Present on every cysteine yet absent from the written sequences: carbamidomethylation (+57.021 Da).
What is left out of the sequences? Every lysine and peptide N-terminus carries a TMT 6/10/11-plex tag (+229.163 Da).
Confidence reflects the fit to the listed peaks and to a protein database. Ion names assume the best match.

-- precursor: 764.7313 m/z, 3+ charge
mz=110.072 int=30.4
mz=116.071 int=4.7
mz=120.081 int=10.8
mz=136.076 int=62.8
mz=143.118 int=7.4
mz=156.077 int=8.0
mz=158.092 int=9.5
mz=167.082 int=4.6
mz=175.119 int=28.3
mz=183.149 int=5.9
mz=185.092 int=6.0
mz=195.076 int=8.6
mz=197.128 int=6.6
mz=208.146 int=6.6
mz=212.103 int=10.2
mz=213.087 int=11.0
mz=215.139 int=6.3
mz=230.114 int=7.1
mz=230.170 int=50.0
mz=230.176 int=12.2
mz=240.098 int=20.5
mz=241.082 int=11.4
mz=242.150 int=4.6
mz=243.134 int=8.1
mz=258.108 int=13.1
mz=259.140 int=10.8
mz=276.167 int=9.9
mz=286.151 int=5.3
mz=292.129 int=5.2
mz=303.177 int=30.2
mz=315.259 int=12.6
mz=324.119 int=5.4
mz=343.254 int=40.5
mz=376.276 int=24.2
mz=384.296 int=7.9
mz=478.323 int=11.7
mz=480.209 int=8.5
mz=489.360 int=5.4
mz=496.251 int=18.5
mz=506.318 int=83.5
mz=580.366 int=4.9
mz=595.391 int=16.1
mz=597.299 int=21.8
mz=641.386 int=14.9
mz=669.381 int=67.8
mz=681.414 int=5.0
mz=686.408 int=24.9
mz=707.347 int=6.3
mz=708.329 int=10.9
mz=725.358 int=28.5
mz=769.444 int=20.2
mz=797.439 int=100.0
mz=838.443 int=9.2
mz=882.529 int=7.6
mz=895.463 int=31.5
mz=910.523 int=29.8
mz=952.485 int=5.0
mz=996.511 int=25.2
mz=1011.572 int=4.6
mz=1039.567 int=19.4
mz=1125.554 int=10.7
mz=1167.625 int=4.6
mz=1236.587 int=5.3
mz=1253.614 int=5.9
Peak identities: 175.119 = y1, 276.167 = y2, 496.251 = y4, 597.299 = y5, 725.358 = y6, 838.443 = y7, 895.463 = y8, 996.511 = y9, 1125.554 = y10, 1253.614 = y11, 343.254 = b1, 506.318 = b2, 669.381 = b3, 797.439 = b4, 910.523 = b5, 1039.567 = b6, 1167.625 = b7, 158.092 = y1-NH3, 259.140 = y2-NH3, 707.347 = y6-H2O, 708.329 = y6-NH3, 1236.587 = y11-NH3, 315.259 = a1, 478.323 = a2, 641.386 = a3, 769.444 = a4, 882.529 = a5, 1011.572 = a6, 212.103 = int. QT-H2O, 215.139 = int. LE-CO, 230.114 = int. QT, 240.098 = int. EQ-H2O, 242.150 = int. QL, 243.134 = int. LE, 258.108 = int. EQ, 292.129 = int. YQ, 136.076 = imm(Y), 230.170 = tag ion
ID: LYYQLEQETGIQTGYTR, 99%
PTMs: only the fixed ones
Calculated monoisotopic mass: 2291.1637 Da
Error: +3.7 ppm
Explained intensity: 75%
Bond coverage: 15 of 16
Protein: Pyruvate dehydrogenase phosphatase regulatory subunit, mitochondrial (PDPR, Q8NCN5)
Protein positions: 108-124
Observed mass: 2291.172 Da
Stretches of unproven order: G14-Y15

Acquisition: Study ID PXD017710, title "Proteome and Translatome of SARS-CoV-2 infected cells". Derived from Homo sapiens. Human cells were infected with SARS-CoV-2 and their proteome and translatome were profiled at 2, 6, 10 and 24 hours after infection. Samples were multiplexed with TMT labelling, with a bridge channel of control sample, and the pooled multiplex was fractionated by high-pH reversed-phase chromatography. The protein sample was treated with trypsin for digestion. Recorded with HCD fragmentation (instrument: Q Exactive HF).